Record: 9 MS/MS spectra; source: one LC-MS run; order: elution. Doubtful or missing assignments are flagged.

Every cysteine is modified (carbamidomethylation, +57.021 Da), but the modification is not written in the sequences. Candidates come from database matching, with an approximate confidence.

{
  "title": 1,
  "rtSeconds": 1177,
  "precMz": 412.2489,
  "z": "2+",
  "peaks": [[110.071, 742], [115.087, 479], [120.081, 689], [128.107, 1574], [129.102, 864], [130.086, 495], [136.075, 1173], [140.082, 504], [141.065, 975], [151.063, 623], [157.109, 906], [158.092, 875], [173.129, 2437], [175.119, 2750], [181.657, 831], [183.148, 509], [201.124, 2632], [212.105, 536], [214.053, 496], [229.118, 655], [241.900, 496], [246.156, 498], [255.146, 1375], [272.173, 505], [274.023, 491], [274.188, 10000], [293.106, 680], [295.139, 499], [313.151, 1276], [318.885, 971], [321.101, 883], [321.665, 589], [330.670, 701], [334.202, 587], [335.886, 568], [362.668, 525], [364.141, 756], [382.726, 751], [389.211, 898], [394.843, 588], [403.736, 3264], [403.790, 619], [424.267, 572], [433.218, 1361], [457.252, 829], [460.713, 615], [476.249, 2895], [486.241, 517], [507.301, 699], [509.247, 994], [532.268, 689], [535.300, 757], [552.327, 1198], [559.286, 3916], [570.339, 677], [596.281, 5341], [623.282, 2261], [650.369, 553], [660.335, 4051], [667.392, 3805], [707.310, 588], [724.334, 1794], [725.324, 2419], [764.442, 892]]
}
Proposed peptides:
* RPLGQPR - 60%
* RPLQGPR - 35%
More than one peptide fits the precursor and some of the fragments.
Fragment ions (best match):
- y1-H2O, 157.109
- y1-NH3, 158.092
- y1, 175.119
- y2-NH3, 255.146
- y2, 272.173
- y6(2+), 334.202
- p-NH3(2+), 403.736
- b4, 424.267
- y4, 457.252
- b5-NH3, 535.300
- b5, 552.327
- y5, 570.339
- y6-NH3, 650.369
- y6, 667.392

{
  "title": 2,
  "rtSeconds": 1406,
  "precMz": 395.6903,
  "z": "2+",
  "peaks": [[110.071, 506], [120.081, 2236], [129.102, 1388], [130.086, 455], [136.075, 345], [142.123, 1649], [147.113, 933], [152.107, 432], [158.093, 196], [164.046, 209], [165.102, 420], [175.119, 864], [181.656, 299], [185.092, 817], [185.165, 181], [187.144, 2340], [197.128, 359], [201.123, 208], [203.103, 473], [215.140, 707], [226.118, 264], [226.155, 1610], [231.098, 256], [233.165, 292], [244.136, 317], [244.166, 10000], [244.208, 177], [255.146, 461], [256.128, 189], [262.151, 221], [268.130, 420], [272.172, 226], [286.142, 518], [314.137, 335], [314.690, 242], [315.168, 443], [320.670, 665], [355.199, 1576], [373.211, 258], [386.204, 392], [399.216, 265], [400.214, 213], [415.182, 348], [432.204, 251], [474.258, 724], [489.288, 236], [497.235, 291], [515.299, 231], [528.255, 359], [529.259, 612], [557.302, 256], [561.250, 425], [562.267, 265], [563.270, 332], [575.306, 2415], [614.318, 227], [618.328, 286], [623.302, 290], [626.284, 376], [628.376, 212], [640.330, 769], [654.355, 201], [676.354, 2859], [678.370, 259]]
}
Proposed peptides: no reliable match

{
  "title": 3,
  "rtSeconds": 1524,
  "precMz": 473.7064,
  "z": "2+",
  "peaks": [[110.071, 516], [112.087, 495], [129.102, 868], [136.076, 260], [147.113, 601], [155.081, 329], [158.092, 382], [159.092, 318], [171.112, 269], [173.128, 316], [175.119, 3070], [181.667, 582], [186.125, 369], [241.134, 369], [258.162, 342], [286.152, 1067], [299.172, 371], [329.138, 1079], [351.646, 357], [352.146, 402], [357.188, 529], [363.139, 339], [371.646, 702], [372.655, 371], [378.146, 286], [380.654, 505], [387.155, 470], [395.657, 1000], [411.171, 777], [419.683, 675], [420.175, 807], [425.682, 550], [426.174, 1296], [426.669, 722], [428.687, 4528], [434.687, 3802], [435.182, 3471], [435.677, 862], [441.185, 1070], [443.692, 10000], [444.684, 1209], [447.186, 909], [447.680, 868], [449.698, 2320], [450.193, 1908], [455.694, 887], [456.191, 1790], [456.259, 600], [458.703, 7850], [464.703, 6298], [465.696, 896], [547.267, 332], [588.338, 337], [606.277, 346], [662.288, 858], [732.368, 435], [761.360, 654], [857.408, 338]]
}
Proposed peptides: none found

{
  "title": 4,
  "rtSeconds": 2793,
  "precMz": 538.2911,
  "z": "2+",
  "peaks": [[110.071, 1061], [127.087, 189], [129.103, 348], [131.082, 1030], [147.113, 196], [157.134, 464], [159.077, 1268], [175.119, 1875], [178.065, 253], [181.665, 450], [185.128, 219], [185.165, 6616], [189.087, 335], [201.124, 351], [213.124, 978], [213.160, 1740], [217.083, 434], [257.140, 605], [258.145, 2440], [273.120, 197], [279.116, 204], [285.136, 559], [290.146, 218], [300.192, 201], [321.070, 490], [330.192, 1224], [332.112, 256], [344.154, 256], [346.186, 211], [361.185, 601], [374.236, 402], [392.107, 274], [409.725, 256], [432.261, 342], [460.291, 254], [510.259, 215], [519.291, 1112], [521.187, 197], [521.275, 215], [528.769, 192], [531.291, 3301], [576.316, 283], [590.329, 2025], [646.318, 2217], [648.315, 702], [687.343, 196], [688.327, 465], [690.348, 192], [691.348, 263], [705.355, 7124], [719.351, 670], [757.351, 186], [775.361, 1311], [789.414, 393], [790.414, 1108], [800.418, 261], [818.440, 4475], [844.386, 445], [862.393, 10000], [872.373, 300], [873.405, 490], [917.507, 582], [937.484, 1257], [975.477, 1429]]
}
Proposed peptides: none found
Seems to contain ions of: VLSEDGLADR (2+, m/z 537.78): y1 175.119, b2 213.160, y2 290.146, b3 300.192, y3 361.185, y5 531.291, y6 646.318, y7 775.361, y8 862.393, y9 975.477

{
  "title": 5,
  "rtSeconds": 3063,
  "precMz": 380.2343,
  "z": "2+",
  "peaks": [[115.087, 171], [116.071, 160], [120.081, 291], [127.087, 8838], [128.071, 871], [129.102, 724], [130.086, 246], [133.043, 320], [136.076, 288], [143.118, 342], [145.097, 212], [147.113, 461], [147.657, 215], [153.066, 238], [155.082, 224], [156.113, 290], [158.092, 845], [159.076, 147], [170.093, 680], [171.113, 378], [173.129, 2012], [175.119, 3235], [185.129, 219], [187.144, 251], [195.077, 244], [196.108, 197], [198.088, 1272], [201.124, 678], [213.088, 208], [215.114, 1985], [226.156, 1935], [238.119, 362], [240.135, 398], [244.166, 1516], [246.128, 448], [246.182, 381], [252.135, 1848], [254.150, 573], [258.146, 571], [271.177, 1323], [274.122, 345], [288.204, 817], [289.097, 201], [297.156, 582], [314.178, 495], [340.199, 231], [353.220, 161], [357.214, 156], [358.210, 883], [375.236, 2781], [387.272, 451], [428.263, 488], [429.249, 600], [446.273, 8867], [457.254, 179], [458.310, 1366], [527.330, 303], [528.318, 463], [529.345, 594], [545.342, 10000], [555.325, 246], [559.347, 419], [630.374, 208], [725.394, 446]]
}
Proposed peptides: no reliable match

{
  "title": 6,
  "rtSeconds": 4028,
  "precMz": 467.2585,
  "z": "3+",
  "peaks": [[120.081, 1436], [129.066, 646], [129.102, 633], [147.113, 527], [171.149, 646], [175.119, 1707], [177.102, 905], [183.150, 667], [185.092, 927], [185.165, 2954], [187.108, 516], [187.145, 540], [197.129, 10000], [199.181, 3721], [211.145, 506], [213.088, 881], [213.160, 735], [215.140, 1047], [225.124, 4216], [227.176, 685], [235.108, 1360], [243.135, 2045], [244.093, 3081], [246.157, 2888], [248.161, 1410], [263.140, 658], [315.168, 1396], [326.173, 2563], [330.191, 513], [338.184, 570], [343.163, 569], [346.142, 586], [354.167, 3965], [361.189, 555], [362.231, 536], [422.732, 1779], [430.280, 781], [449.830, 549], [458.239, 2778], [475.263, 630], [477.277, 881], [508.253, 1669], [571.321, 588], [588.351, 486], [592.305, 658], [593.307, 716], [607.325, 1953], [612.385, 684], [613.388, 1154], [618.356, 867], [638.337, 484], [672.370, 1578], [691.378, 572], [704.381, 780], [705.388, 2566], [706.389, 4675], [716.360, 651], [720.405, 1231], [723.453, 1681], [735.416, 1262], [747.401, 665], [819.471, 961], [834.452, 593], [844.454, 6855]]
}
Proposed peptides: none found

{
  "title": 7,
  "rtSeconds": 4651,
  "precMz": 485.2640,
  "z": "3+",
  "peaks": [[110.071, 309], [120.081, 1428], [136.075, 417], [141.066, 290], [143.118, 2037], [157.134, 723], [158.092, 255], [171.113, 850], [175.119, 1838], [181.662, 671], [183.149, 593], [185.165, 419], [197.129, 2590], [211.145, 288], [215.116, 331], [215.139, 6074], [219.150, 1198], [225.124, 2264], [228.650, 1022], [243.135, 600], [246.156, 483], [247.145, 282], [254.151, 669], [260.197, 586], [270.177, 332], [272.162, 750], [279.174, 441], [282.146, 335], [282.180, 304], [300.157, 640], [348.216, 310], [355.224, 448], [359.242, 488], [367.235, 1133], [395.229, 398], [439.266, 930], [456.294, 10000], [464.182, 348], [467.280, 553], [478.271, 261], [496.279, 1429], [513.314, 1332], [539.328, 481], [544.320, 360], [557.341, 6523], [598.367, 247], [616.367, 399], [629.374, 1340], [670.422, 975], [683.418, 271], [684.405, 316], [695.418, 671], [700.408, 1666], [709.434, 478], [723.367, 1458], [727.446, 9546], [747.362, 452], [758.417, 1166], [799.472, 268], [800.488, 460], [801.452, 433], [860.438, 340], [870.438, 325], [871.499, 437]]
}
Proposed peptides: no peptide assigned
Seems to contain ions of: ELGLTPLAR (2+, m/z 485.29): y1 175.119, b2 243.135, y2 246.156, b3 300.157, y3 359.242, y4 456.294, y5 557.341, y6 670.422, y7 727.446

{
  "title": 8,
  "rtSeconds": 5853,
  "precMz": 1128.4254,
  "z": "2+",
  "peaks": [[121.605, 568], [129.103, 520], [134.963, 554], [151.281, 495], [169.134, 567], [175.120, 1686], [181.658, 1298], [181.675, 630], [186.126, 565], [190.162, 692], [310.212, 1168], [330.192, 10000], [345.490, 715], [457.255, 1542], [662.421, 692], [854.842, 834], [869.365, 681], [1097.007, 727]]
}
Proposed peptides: unidentified

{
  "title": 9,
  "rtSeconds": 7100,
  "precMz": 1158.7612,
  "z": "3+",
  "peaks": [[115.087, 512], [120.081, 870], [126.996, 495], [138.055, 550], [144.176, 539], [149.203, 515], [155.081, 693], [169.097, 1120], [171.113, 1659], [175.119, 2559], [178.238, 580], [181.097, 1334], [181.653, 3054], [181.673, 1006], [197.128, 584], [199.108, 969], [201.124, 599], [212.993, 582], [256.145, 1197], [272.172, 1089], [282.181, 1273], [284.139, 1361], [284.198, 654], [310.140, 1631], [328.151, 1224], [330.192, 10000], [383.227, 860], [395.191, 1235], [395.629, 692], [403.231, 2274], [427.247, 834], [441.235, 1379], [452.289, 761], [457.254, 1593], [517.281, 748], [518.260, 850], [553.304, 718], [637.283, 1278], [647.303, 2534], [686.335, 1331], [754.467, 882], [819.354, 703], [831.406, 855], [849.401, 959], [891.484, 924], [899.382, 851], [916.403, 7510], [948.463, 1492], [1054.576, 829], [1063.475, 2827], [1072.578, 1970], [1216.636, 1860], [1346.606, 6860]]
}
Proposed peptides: unidentified

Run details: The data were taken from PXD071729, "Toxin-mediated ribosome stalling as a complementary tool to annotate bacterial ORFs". This sample is of Mycobacterium tuberculosis H37Rv origin. Digested with trypsin. Acquisition instrument: Orbitrap Eclipse.